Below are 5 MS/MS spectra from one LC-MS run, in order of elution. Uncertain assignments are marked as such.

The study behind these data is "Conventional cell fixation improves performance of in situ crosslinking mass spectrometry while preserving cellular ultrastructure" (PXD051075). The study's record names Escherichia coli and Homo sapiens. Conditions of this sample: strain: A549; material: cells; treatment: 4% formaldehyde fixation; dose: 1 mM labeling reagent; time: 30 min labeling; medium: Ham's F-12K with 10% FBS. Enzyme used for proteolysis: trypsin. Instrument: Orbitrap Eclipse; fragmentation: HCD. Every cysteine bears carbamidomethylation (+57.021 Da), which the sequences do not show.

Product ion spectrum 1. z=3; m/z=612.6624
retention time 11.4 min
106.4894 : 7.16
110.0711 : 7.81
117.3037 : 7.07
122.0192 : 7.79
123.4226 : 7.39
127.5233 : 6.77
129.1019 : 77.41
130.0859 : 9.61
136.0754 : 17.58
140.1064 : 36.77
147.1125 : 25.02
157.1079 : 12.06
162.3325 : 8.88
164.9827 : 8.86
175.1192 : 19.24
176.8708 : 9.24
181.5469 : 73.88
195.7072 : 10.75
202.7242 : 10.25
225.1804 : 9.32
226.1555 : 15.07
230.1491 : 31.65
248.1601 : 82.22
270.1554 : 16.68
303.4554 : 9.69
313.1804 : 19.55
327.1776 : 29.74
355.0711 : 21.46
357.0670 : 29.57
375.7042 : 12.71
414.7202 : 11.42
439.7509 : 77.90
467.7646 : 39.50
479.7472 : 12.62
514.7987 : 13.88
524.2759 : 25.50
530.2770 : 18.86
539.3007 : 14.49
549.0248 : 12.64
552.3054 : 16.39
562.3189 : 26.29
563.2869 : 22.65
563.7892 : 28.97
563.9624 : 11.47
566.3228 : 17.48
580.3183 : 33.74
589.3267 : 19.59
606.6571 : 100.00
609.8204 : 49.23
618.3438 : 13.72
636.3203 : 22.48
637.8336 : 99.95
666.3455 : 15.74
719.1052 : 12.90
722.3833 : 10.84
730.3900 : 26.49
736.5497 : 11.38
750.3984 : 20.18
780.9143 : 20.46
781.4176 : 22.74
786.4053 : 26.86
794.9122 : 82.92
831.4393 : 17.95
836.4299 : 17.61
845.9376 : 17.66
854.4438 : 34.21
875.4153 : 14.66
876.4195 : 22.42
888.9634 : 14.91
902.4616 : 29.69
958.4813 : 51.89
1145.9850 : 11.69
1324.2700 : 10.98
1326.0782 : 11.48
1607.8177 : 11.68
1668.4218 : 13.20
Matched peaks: {"y1+": 147.11, "y2+": 248.16, "y5+": 618.34, "y8+": 958.48, "y8++": 479.75, "b2++": 157.11, "b4+": 539.30, "b4++": 270.16, "b5++": 327.18, "b6+": 750.40, "b6++": 375.70, "b7++": 439.75, "b9++": 552.31, "b10++": 609.82, "b12++": 730.39, "b13++": 794.91, "y1-H2O+": 129.10, "y1-NH3+": 130.09, "y2-H2O+": 230.15, "y14-H2O++": 831.44, "b5-NH3+": 636.32, "b13-NH3++": 786.41, "b14-H2O++": 836.43, "parent-H2O+++": 606.66, "int. PK": 226.16}
ID: RRPENPKPQDGK[+56.0262]ETK (prob. 50%); or RRPENPK[+56.0262]PQDGKETK (prob. 20%)

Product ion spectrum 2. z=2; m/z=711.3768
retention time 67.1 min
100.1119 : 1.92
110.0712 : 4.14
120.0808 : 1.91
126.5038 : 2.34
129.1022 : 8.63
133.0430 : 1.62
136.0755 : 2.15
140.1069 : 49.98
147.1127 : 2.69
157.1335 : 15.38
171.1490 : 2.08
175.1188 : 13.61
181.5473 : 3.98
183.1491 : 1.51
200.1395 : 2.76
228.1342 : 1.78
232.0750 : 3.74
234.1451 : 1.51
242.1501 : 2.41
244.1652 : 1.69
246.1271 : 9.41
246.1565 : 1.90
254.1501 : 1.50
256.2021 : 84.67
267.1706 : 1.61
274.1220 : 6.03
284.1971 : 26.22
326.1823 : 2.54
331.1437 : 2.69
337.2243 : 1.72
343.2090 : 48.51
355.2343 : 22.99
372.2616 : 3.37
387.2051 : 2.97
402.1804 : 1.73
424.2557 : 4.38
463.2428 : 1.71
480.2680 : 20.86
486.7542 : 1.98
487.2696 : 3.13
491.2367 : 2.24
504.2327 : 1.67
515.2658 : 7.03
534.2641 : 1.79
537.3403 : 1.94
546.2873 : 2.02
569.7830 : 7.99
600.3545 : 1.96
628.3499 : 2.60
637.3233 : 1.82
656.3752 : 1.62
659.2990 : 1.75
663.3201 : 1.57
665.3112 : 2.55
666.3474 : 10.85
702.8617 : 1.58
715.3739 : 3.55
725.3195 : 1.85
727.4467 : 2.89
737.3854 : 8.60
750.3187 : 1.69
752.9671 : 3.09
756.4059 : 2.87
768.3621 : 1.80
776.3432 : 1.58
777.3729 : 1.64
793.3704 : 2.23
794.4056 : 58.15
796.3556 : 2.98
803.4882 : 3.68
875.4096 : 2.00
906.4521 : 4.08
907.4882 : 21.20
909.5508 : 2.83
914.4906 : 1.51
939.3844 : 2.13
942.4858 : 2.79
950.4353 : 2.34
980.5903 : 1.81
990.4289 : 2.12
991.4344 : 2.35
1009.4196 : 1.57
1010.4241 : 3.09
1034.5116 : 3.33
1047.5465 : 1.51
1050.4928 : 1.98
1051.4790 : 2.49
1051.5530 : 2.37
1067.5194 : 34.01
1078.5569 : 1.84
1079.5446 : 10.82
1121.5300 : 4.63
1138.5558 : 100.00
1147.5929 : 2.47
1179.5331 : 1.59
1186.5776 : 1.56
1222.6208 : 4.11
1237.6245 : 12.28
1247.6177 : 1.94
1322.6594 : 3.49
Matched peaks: {"y1+": 175.12, "y2+": 246.16, "y3+": 343.21, "y4+": 480.27, "y5+": 666.35, "y6+": 737.39, "y7+": 794.41, "y8+": 907.49, "y9+": 1067.52, "y9++": 534.26, "y10+": 1138.56, "y10++": 569.78, "y11+": 1237.62, "b2+": 284.20, "b3+": 355.23, "b4+": 515.27, "b5+": 628.35, "b7+": 756.41, "b8+": 942.49, "b9+": 1079.54, "y3-NH3+": 326.18, "y4-NH3+": 463.24, "y7-NH3+": 777.37, "y9-NH3+": 1050.49, "y10-NH3+": 1121.53, "b2-NH3+": 267.17, "b3-H2O+": 337.22, "a1+": 157.13, "a2+": 256.20, "a4+": 487.27, "a5+": 600.35, "a8+": 914.49, "a9+": 1051.55, "parent-NH3++": 702.86, "int. AC": 232.08, "int. IGA": 242.15, "int. CI-CO": 246.13, "int. CI": 274.12, "int. VAC": 331.14, "int. ACIG": 402.18, "immonium H": 110.07, "immonium C(cam)": 133.04}
ID: K[+56.0262]VACIGAWHPAR (prob. 80%); or [+56.0262]-KVACIGAWHPAR (prob. 10%)

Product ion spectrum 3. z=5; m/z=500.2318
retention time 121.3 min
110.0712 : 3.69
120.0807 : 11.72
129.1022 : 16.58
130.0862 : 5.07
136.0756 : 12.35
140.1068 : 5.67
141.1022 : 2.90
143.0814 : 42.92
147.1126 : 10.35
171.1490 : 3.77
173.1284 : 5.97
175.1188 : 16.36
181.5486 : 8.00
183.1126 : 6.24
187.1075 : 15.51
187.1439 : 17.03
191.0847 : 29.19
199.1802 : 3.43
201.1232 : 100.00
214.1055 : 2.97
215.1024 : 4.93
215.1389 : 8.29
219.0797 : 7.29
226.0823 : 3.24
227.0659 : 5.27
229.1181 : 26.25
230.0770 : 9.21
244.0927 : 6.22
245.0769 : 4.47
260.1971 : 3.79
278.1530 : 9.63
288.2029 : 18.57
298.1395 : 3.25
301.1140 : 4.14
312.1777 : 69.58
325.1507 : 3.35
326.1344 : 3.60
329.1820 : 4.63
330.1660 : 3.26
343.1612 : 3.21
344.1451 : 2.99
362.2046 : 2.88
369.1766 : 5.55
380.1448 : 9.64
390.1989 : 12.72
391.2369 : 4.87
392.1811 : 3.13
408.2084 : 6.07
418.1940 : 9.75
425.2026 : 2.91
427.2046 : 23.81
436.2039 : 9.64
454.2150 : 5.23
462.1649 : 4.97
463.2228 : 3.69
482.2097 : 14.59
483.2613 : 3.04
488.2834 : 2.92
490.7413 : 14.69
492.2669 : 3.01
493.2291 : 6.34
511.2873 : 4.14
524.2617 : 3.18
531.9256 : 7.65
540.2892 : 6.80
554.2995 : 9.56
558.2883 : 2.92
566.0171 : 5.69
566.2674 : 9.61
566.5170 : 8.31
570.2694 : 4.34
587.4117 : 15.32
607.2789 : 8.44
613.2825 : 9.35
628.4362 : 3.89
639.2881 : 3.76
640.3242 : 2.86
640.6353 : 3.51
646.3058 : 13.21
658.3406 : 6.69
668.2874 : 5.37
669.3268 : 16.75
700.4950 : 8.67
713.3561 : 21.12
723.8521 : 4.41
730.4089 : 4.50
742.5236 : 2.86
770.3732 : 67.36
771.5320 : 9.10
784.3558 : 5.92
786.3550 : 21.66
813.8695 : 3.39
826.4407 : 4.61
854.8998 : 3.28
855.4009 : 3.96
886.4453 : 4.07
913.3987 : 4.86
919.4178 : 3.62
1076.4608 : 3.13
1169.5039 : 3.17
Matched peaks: {"y1+": 175.12, "y2+": 312.18, "y3+": 427.20, "y3++": 214.11, "y4+": 540.29, "y5+": 669.33, "y6+": 784.36, "y7+": 913.40, "y8+": 1076.46, "y11++": 723.85, "y12+++": 531.93, "y13++": 854.90, "y13+++": 570.27, "y14++": 919.42, "y14+++": 613.28, "y15+++": 646.31, "b2+": 219.08, "b4+": 462.16, "a2+": 191.08, "int. VED-H2O": 326.13, "int. QDV": 343.16, "int. VED": 344.15, "immonium H": 110.07, "immonium F": 120.08, "immonium Y": 136.08, "y13++ iso1": 855.40}
ID: SMQDVVEDFKNKYEDEIN[+0.9840]HR (prob. 99%)

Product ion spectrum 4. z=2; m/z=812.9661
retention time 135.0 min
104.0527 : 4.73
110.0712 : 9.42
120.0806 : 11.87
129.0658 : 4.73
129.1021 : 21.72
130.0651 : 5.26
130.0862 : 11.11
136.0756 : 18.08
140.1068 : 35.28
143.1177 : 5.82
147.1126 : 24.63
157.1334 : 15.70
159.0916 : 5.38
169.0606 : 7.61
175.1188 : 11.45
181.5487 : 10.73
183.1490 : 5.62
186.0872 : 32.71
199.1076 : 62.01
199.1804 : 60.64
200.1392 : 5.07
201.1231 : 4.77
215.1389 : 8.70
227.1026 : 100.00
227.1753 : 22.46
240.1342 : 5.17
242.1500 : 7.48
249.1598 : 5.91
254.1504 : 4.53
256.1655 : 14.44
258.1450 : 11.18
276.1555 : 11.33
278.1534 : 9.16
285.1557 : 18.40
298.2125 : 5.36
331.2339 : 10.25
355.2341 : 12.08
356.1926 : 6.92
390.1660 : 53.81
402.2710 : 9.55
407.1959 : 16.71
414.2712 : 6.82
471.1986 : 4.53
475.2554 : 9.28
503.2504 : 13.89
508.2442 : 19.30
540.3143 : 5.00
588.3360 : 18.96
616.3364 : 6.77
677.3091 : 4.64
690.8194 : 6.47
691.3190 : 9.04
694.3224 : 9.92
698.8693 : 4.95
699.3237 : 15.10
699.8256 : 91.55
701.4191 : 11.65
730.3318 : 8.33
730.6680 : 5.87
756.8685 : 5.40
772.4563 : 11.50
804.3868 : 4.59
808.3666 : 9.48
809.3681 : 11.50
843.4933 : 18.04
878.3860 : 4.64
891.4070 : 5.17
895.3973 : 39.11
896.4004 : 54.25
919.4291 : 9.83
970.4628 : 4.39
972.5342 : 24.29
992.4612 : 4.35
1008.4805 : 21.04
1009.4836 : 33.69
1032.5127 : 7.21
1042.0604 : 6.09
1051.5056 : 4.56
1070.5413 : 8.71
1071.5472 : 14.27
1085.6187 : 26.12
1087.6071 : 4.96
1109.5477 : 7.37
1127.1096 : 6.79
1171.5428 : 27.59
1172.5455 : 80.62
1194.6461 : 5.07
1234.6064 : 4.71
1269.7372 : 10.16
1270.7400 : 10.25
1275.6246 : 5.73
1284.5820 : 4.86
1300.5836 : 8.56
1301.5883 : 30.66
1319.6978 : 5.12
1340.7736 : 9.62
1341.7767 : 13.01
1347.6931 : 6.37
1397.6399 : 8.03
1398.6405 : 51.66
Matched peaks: {"y1+": 147.11, "y2+": 331.23, "y3+": 402.27, "y5+": 588.34, "y6+": 701.42, "y7+": 772.46, "y8+": 843.49, "y9+": 972.53, "y10+": 1085.62, "y11+": 1269.74, "y12+": 1340.77, "b2+": 186.09, "b3+": 285.16, "b4+": 356.19, "b5+": 540.31, "y1-H2O+": 129.10, "y1-NH3+": 130.09, "b2-NH3+": 169.06, "y11+ iso1": 1270.74, "y12+ iso1": 1341.78}
ID: GQVAK[+56.0262]LEAALGEAK[+56.0262]K (prob. 90%)

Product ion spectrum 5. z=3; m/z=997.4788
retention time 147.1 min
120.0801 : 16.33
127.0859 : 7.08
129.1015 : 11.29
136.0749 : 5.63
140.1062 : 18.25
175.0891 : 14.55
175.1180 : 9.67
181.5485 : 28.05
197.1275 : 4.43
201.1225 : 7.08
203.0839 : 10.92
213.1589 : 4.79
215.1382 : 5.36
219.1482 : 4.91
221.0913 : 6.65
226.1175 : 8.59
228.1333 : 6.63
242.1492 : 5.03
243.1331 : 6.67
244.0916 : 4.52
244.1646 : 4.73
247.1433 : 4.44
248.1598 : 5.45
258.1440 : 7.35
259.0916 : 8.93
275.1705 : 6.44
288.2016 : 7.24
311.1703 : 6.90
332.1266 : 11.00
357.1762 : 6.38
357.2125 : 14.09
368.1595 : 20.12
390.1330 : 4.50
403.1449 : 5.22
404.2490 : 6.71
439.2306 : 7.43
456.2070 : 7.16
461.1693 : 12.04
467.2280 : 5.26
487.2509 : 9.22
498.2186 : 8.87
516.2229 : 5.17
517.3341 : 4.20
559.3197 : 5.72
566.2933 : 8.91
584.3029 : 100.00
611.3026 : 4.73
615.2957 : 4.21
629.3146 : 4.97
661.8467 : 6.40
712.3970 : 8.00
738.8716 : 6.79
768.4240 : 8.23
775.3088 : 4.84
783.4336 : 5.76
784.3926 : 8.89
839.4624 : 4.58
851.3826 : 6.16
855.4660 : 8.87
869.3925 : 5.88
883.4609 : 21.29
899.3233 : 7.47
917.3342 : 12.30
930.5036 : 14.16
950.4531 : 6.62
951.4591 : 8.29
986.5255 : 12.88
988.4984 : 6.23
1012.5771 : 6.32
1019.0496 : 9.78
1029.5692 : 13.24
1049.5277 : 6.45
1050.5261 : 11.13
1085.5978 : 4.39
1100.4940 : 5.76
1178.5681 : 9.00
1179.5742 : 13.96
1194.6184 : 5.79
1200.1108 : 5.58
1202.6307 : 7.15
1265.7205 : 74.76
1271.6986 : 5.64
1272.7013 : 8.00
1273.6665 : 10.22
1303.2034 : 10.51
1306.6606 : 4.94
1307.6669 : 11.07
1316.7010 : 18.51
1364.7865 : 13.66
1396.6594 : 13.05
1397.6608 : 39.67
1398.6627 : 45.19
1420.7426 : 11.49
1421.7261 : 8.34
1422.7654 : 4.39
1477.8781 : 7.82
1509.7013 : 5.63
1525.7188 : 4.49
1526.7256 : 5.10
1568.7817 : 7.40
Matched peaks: {"y2+": 275.17, "y4+": 487.25, "y5+": 584.30, "y6+": 768.42, "y7+": 839.46, "y8+": 986.53, "y9+": 1085.60, "y18++": 1049.53, "b2+": 203.08, "b3+": 332.13, "b4+": 461.17, "b14++": 775.31, "y1-H2O+": 129.10, "y2-NH3+": 258.14, "y5-H2O+": 566.29, "y12-NH3++": 712.40, "a2+": 175.09, "int. ENI": 357.18, "int. KDL": 357.21, "int. MEE": 390.13, "immonium F": 120.08}
ID: AMEEMN[+0.9840]GKDLEGENIEIVFAK[+56.0262]PPDQK isolated at M+1 (prob. 20%); or AMEEMNGK[+56.0262]DLEGENIEIVFAKPPDQK isolated at M+2 (prob. 15%); or AMEEMNGKDLEGEN[+0.9840]IEIVFAK[+56.0262]PPDQK isolated at M+1 (prob. 5%)